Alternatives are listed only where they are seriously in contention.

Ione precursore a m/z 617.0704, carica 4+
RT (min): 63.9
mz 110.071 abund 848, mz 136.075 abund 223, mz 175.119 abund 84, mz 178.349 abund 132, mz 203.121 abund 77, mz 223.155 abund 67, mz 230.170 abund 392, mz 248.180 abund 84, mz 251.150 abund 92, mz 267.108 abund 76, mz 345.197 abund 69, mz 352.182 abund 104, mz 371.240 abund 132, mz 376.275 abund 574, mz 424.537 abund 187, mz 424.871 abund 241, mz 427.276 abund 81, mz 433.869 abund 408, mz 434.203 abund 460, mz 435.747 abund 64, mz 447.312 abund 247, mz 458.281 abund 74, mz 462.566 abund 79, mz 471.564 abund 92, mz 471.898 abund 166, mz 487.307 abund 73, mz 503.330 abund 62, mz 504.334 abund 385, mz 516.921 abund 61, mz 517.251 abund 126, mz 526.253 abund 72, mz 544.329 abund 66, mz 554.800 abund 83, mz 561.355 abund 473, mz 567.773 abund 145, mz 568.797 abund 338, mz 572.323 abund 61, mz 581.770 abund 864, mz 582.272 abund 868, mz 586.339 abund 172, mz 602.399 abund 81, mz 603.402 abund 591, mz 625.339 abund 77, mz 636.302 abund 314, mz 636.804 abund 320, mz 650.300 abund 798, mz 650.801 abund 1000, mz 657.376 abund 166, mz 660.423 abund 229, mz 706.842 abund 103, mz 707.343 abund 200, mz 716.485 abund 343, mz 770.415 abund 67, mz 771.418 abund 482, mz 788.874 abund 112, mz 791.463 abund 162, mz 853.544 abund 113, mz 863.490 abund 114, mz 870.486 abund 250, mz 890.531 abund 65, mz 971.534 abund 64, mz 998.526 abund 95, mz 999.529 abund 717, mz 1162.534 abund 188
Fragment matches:
650.80 → b9^2 isotope
582.27 → b8^2 isotope
581.77 → b8^2
110.07 → imm. H
650.30 → b9^2
376.28 → y1
561.36 → y3
434.20 → b9^3 isotope
433.87 → b9^3
230.17 → cleaved tag
447.31 → y2
660.42 → y4
136.08 → imm. Y
1162.53 → b8
791.46 → y5
517.25 → b7^2
352.18 → b4^2
706.84 → b10^2
471.56 → b10^3
251.15 → b2^2
345.20 → b1
544.33 → y3-NH3
890.53 → y6
Putative IDs:
1. (tmt)-DRSDC(cam)LGEHLYVMVNAK(tmt) (confident)
Modifications: a TMT 6/10/11-plex tag on the N-terminus, carbamidomethylation on C5 and a TMT 6/10/11-plex tag on K17; Elemental formula: C100[13C]8H175N27[15N]2O32S2; Precursor error: -3.4 ppm; Backbone bonds with an ion: 13 of 16; Protein: Methylosome subunit pICln (CLNS1A, P54105); Position in protein: 69-85; Taxon: Homo sapiens
Probable second peptide in the scan: (tmt)-DLQANVEHLVQK(tmt) [z=3] - b2 458.28, y2 504.33, b3 586.34, y3 603.40, b4 657.38, y4 716.49, b5 771.42, y5 853.54, b6 870.49, b7 999.53

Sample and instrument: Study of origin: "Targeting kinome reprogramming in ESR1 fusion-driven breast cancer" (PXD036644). Organisms in this study: Homo sapiens and Mus musculus. Protease: trypsin. How were the spectra acquired? On LTQ Orbitrap, using HCD.